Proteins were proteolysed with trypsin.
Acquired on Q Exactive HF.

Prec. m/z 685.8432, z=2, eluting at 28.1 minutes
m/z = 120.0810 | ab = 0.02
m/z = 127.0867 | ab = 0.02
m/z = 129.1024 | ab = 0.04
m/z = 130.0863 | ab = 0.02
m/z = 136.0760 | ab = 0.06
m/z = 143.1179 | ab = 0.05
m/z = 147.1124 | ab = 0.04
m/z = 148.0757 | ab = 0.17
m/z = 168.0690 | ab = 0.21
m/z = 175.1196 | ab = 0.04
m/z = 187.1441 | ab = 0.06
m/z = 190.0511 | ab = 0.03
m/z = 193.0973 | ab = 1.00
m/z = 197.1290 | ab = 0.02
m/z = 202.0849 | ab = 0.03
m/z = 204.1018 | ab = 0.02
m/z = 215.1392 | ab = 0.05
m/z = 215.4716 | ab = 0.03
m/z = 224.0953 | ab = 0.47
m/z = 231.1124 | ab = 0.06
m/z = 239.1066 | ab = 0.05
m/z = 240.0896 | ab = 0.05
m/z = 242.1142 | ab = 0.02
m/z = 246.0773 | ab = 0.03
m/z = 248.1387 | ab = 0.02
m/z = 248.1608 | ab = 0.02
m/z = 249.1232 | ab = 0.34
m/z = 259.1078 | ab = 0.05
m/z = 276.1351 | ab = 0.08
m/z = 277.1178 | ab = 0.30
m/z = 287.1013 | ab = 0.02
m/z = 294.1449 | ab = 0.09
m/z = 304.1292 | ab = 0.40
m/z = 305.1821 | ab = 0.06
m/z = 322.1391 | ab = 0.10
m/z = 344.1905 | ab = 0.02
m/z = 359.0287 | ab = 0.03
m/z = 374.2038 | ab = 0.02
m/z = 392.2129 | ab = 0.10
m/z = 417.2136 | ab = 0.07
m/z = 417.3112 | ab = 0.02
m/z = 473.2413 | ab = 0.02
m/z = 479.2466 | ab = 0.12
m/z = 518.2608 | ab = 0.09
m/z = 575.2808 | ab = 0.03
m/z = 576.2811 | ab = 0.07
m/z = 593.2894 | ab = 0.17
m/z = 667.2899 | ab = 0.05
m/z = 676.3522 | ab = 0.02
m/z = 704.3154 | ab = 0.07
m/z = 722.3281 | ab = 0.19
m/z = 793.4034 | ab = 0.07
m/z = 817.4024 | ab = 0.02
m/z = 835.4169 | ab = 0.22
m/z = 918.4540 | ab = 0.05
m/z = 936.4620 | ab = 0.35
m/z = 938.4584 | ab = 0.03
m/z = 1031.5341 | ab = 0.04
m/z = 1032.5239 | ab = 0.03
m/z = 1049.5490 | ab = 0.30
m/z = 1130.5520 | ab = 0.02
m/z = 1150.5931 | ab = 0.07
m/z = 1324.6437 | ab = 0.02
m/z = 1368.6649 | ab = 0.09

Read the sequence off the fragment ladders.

In neutral form, the 2+ precursor at m/z 685.8432 has a mass of 1369.672 Da.

y ladder from the C-terminus, baseline water + proton = 19.018:
y1 147.1124: +128.0946 = K
y2 248.1608: +101.0484 = T
y3 305.1821: +57.0213 = G
y4 392.2129: +87.0308 = S
y5 479.2466: +87.0337 = S
y6 593.2894: +114.0428 = N
y7 722.3281: +129.0387 = E
y8 835.4169: +113.0888 = L/I
y9 936.4620: +101.0451 = T
y10 1049.5490: +113.0870 = L/I
y11 1150.5931: +101.0441 = T
Going from the last y ion to the whole peptide (MH+): 220.09 = Y with the terminal +57.02

The matched peptide is [Carbamidomethyl]-YTLTLENSSGTK, calculated mass 1369.673 Da. The steps do not tell L from I, so the letters chosen there are not shown by the ladders.

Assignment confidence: strong
Interpreted peaks: 129.1024 [y1-H2O], 130.0863 [y1-NH3], 136.0760 [Imm-Y], 147.1124 [y1], 187.1441 [internal TL-CO], 193.0973 [a1], 197.1290 [internal TL-H2O], 215.1392 [internal TL], 248.1608 [y2], 294.1449 [a2], 304.1292 [b2-H2O], 305.1821 [y3], 322.1391 [b2], 374.2038 [y4-H2O], 392.2129 [y4], 417.2136 [b3-H2O], 479.2466 [y5], 518.2608 [b4-H2O], 575.2808 [y6-H2O], 593.2894 [y6], 704.3154 [y7-H2O], 722.3281 [y7], 817.4024 [y8-H2O], 835.4169 [y8], 918.4540 [y9-H2O], 936.4620 [y9], 1031.5341 [y10-H2O], 1032.5239 [y10-NH3], 1049.5490 [y10], 1150.5931 [y11]